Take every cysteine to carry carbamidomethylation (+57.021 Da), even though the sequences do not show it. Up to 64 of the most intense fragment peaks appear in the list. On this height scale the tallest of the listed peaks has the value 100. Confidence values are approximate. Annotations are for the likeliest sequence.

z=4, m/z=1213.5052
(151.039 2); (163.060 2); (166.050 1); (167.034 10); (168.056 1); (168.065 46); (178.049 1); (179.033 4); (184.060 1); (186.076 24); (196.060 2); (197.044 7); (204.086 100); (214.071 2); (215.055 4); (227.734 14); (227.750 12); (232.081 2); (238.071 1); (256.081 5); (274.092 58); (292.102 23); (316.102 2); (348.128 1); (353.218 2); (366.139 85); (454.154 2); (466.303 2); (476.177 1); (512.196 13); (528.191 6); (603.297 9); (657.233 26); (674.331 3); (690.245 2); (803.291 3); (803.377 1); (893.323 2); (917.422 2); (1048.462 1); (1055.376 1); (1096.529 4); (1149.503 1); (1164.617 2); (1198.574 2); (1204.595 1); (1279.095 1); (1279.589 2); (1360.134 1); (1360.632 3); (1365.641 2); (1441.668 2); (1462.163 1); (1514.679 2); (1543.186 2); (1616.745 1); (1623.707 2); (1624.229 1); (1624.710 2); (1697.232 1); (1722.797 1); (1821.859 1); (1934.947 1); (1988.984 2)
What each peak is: 204.086 (oxonium HexNAc), 366.139 (oxonium HexHexNAc), 274.092 (oxonium NeuAc-H2O), 168.065 (oxonium HexNAc-2H2O), 657.233 (oxonium HexHexNAcNeuAc), 186.076 (oxonium HexNAc-H2O), 292.102 (oxonium NeuAc), 512.196 (oxonium HexHexNAcFuc), 603.297 (y5), 528.191 (oxonium Hex2HexNAc), 1096.529 (Y1^2), 674.331 (y6), 1360.632 (Y4^2 isotope), 1279.589 (Y3^2 isotope), 1988.984 (Y0), 917.422 (y8), 353.218 (b4-H2O), 466.303 (b5-H2O), 1360.134 (Y4^2), 1149.503 (y10), 476.177 (internal NETM), 803.377 (y7), 1048.462 (y9), 1279.095 (Y3^2)
Candidate: AVISLLNETMNEAPEETK carrying about 2862 Da of N-glycan of unsettled composition [0.90]
Precursor neutral mass: 4849.992 Da

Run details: The protease here was trypsin. Frag. method: HCD.